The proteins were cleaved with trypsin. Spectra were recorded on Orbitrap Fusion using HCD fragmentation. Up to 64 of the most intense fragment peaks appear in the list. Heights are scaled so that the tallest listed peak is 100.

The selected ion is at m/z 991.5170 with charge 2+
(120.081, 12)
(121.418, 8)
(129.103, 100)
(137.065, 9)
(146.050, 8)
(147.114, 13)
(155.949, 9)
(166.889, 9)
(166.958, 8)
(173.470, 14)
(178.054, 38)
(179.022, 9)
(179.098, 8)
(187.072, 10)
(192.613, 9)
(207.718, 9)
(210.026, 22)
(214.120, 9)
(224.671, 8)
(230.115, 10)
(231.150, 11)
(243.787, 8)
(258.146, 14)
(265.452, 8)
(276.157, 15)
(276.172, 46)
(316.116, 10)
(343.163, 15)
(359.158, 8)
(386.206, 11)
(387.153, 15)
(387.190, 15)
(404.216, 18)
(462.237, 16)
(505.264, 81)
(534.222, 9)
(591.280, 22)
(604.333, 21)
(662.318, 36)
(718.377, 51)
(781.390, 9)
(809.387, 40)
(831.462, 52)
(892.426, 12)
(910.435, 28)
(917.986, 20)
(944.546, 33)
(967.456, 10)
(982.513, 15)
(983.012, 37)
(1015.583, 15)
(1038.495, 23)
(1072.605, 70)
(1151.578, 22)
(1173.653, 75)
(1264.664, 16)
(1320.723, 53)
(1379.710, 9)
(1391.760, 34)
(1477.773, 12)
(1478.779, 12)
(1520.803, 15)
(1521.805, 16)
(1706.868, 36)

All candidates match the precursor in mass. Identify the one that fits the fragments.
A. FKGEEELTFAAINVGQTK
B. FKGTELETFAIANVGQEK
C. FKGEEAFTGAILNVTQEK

C - FKGEEAFTGAILNVTQEK. Matches (b and y ions) = 8 for A, 7 for B and 26 for C.

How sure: 99%
Assigned peaks: 120.081 [imm(F)]; 129.103 [y1-H2O]; 147.114 [y1]; 187.072 [internal-GE]; 214.120 [internal-NV]; 230.115 [internal-TQ]; 258.146 [y2-H2O]; 276.157 [y2]; 276.172 [b2]; 316.116 [internal-GEE]; 359.158 [internal-TQE]; 386.206 [y3-H2O]; 387.153 [internal-GEEA]; 387.190 [y3-NH3]; 404.216 [y3]; 462.237 [b4]; 505.264 [y4]; 591.280 [b5]; 604.333 [y5]; 662.318 [b6]; 718.377 [y6]; 781.390 [a7]; 809.387 [b7]; 831.462 [y7]; 892.426 [b8-H2O]; 910.435 [b8]; 917.986 [y17^2]; 944.546 [y8]; 967.456 [b9]; 982.513 [precursor-H2O^2]; 983.012 [precursor-NH3^2]; 1015.583 [y9]; 1038.495 [b10]; 1072.605 [y10]; 1151.578 [b11]; 1173.653 [y11]; 1264.664 [b12]; 1320.723 [y12]; 1391.760 [y13]; 1477.773 [b14]; 1478.779 [b14 isotope]; 1520.803 [y14]; 1521.805 [y14 isotope]